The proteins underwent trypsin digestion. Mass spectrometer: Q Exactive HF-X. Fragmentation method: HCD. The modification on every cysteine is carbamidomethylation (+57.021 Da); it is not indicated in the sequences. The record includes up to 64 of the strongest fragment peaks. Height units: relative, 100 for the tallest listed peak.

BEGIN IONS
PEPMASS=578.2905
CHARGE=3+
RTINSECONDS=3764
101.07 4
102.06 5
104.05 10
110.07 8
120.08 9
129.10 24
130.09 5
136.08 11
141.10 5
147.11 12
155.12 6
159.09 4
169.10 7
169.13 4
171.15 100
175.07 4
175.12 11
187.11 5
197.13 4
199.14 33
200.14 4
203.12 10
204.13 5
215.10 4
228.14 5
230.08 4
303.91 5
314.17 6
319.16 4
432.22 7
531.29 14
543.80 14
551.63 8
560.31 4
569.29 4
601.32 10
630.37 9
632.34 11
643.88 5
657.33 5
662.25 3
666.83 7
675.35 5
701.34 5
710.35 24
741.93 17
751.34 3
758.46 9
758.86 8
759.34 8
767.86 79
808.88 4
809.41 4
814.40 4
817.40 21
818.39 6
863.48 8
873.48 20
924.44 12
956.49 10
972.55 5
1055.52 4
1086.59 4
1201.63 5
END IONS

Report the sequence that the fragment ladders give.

Precursor m/z 578.2905 at 3+ works out to 1731.850 Da neutral mass.

We read the y series from the C-terminus, starting from water plus a proton (19.018):
y1 175.12: +156.10 = R
y3 432.22: +257.10 = a gap, perhaps A + W, or C(+57.02) + P, or E + Q
y4 531.29: +99.07 = V
y6 758.46: +227.17 = a gap, perhaps K + V
y7 873.48: +115.02 = D
y8 972.55: +99.07 = V
y9 1086.59: +114.04 = N
y10 1201.63: +115.04 = D
From the last y ion to the intact peptide (MH+): 531.23 = a gap, not read here

b ions, from the N-terminus, starting at a proton (1.007):
b2 199.14: +198.13 = a mass that would fit V + V
b3 314.17: +115.03 = D

Between the cleavages of b 314.17 and y 1201.63, by the precursor mass: 218.06 = a gap, perhaps A + M(+15.99), or M + S

Reading, N- to C-terminus: <gap 198.13>D<gap 218.06>DNVD<gap 227.17>V<gap 257.10>R (unresolved stretches are given as masses).

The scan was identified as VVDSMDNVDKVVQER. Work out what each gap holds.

198.13: VV, 198.137 by calculation
218.06: SM, 218.073 by calculation
227.17: KV, 227.163 by calculation
257.10: QE, 257.101 by calculation
Its calculated mass is 1731.846 Da, and the precursor gives 1731.850.

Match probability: 99%
Peak identities: y1 175.12; y3 432.22; y4 531.29; y6 758.46; y7 873.48; y8 972.55; y9 1086.59; y9++ 543.80; y10 1201.63; y10++ 601.32; y11++ 666.83; y12++ 710.35; y13++ 767.86; y14++ 817.40; b2 199.14; b3 314.17; y12-H2O++ 701.34; y13-H2O++ 758.86; y13-NH3++ 759.34; y14-NH3++ 808.88; a2 171.15; internal-VD-CO 187.11; internal-VD 215.10; internal-VQ 228.14; internal-DN 230.08; Q immonium 101.07; E immonium 102.06; M immonium 104.05